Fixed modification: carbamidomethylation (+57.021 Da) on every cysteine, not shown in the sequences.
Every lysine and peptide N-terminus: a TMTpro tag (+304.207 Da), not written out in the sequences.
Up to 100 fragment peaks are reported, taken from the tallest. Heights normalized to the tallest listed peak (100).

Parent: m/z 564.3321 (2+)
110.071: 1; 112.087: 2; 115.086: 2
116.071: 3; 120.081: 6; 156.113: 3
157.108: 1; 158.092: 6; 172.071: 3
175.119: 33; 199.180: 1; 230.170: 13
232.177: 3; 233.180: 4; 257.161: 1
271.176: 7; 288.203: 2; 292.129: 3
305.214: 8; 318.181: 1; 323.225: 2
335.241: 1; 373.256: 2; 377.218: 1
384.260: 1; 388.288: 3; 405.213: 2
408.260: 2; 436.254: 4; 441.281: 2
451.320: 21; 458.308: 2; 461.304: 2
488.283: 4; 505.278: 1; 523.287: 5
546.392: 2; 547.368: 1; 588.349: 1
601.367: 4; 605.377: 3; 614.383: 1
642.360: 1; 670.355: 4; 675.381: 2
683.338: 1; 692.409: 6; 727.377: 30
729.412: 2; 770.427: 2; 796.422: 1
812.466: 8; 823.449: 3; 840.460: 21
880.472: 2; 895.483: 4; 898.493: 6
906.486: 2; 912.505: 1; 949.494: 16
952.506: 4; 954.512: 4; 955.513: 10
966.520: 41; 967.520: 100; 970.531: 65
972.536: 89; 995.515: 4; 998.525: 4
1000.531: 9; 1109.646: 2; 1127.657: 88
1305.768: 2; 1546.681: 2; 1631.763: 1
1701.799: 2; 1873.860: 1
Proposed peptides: {"MSFGLLR": "high"}
Monoisotopic mass: 1126.6493 Da | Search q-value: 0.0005 | Neutral mass: 1126.650 Da | Residues the ladder does not order: none
Labelled peaks: 112.087 Imm-R-NH3; 120.081 Imm-F; 157.108 y1-H2O; 158.092 y1-NH3; 175.119 y1; 271.176 y2-NH3; 288.203 y2; 305.214 whole tag; 384.260 y3-NH3; 408.260 a1; 436.254 b1; 441.281 y4-NH3; 458.308 y4; 505.278 b2-H2O; 523.287 b2; 588.349 y5-NH3; 605.377 y5; 642.360 a3; 670.355 b3; 675.381 y6-NH3; 692.409 y6; 727.377 b4; 812.466 a5; 840.460 b5; 1127.657 precursor

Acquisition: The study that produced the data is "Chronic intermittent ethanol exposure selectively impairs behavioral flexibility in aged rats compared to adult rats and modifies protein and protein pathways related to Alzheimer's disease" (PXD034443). Sampled organism(s): Rattus norvegicus. Conditions of this sample: material: hippocampus; time: young adult (8 weeks old at start); tmt mix: ethanol gavage and water gavage rats; fraction: 20. Protein digestion was performed with trypsin. The measurements were made on Q Exactive HF.